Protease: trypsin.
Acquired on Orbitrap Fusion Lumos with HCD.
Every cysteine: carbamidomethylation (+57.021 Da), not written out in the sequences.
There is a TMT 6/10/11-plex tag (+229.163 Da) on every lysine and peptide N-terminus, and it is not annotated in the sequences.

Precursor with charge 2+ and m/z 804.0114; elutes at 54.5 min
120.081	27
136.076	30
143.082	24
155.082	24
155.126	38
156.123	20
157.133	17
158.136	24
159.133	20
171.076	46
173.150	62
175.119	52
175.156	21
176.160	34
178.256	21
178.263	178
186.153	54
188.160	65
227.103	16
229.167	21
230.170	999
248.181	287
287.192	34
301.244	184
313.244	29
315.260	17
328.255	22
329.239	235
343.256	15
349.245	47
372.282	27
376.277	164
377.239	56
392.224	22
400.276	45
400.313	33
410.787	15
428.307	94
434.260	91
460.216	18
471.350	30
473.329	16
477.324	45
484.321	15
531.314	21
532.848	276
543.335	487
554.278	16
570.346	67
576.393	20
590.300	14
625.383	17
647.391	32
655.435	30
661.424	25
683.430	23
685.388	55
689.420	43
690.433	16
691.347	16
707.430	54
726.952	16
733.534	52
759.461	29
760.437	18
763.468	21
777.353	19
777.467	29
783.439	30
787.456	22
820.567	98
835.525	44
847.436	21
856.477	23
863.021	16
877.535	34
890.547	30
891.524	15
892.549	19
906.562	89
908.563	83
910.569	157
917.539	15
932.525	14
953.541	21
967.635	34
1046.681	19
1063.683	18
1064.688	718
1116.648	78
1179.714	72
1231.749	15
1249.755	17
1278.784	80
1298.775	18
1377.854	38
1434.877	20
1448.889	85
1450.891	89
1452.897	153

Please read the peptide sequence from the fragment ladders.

Precursor m/z = 804.0114, charge = 2+, neutral mass = 1606.008 Da.

y ladder, read from the C-terminal end, beginning with water plus a proton (19.018):
y1 376.277: +357.259 = K(+229.16)
y2 733.534: +357.257 = K(+229.16)
y3 820.567: +87.033 = S
y4 967.635: +147.068 = F
y5 1064.688: +97.053 = P
y6 1179.714: +115.026 = D
y7 1278.784: +99.070 = V
End of the y ladder to MH+: 328.23 = V with the terminal +229.16

b series (read from the N-terminus; start 1.007, a proton):
b1 329.239: +328.232 = V with the terminal +229.16
b2 428.307: +99.068 = V
b3 543.335: +115.028 = D
b5 787.456: +244.121 = a gap that fits F + P, or L/I + M (order open)
b7 1231.749: +444.293 = a gap that fits K(+229.16) + S (order open)
What is left from the last b ion to MH+ less water: 357.26 = K(+229.16)

Assigned peptide VVDPFSKK, theoretical mass 1606.006 Da.

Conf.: 99%
Marked peaks: 120.081 is Imm-F | 230.170 is intact tag | 301.244 is a1 | 329.239 is b1 | 376.277 is y1 | 400.313 is a2 | 428.307 is b2 | 484.321 is y4++ | 532.848 is y5++ | 543.335 is b3 | 689.420 is PFSK internal | 733.534 is y2 | 759.461 is a5 | 787.456 is b5 | 820.567 is y3 | 856.477 is b6-H2O | 967.635 is y4 | 1046.681 is y5-H2O | 1064.688 is y5 | 1179.714 is y6 | 1231.749 is b7 | 1278.784 is y7